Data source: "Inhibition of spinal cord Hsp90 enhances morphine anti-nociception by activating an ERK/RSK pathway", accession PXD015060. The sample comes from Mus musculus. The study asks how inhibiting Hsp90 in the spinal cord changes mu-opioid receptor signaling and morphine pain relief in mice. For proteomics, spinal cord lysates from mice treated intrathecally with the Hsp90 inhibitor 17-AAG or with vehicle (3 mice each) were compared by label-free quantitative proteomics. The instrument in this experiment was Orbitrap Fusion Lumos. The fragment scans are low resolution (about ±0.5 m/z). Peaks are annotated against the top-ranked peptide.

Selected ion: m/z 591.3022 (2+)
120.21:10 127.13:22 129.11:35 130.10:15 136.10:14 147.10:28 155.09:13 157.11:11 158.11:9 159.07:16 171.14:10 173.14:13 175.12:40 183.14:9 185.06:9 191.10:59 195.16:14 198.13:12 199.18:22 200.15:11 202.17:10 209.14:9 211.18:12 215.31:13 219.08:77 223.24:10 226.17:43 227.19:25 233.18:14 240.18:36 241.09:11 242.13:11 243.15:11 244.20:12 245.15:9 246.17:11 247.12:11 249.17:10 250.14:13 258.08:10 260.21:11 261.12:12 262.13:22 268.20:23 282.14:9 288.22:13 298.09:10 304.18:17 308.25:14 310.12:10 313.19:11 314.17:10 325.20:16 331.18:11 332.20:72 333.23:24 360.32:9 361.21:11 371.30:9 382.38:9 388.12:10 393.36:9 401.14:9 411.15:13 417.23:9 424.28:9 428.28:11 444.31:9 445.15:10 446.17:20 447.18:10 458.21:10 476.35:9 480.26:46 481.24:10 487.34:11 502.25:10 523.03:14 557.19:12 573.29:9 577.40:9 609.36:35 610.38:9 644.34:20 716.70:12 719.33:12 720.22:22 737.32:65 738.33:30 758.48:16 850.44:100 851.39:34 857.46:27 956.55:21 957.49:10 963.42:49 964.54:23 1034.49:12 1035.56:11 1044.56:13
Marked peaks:
157.11,y1-18
175.12,y1
191.10,a2
219.08,b2
262.13,y2
304.18,a3
332.20,b3
333.23,y3
417.23,a4
445.15,b4
480.26,y4
481.24,y4 M+1
573.29,b5
609.36,y5
610.38,y5 M+1
719.33,y6-18
737.32,y6
738.33,y6 M+1
850.44,y7
851.39,y7 M+1
963.42,y8
964.54,y8 M+1
1034.49,y9
Sequences that fit:
* M[Oxidation]ALLQEFASR (0.99)
Mods: oxidation on M1
Formula: C51H84N14O16S
Matched intensity: 42%
From protein: Centrosomal protein of 170 kDa protein B (Cep170b, Q80U49)
Location: 626-635
Measured neutral mass: 1180.590 Da
Order not fixed by the main ion series: none